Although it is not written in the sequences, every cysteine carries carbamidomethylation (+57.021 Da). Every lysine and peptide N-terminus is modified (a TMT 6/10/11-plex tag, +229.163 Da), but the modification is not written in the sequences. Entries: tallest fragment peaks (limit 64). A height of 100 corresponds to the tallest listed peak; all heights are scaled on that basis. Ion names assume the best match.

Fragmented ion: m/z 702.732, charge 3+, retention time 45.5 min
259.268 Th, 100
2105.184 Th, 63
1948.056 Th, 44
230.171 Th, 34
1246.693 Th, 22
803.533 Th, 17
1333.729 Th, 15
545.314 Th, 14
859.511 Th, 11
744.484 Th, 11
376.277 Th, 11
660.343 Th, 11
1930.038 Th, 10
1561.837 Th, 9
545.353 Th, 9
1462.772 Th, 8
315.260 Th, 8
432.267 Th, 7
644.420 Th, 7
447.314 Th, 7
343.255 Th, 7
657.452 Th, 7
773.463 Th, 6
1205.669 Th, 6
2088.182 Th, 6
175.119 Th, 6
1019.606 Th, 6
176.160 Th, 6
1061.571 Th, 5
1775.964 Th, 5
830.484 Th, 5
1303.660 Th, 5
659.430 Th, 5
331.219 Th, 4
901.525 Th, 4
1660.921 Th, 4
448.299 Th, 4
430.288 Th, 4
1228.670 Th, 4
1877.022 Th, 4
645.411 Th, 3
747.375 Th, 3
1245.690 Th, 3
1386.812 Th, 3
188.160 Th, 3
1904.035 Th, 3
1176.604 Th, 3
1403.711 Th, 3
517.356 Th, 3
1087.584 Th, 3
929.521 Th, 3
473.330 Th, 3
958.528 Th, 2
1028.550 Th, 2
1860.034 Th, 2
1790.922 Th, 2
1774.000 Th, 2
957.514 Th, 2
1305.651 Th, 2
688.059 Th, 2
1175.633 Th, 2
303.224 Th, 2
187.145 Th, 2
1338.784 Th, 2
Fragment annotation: 175.119 is y1 | 803.533 is y5 | 1019.606 is y7 | 1205.669 is y9 | 1333.729 is y11 | 1462.772 is y12 | 1561.837 is y13 | 1775.964 is y15 | 331.219 is b1 | 432.267 is b2 | 545.353 is b3 | 644.420 is b4 | 773.463 is b5 | 830.484 is b6 | 901.525 is b7 | 1087.584 is b9 | 1303.660 is b11 | 1660.921 is b12 | 1774.000 is b13 | 303.224 is a1 | 517.356 is a3 | 230.171 is cleaved tag
Top hit: TTIVEGAGETDKISAR (confidence 0.99)
Modifications: only the fixed ones
Elemental formula: C84[13C]8H158N22[15N]2O31
Intensity explained: 29%
Cleavages seen: 12 of 15
Protein: Chaperonin GroEL (groEL, P28598)
Location: 328-343
Observed mass: 2105.174 Da
Residues the ladder does not order: G8-E9, T10-D11, S14-A15

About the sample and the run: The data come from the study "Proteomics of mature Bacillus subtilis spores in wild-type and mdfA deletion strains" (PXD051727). The sample derives from Bacillus subtilis PY79. Recorded for this sample: strain: PY79; material: mature spores; extract: high pH reversed-phase peptide fraction; fraction: 3. Proteolysis was carried out with trypsin. The measurements were made on Orbitrap Fusion.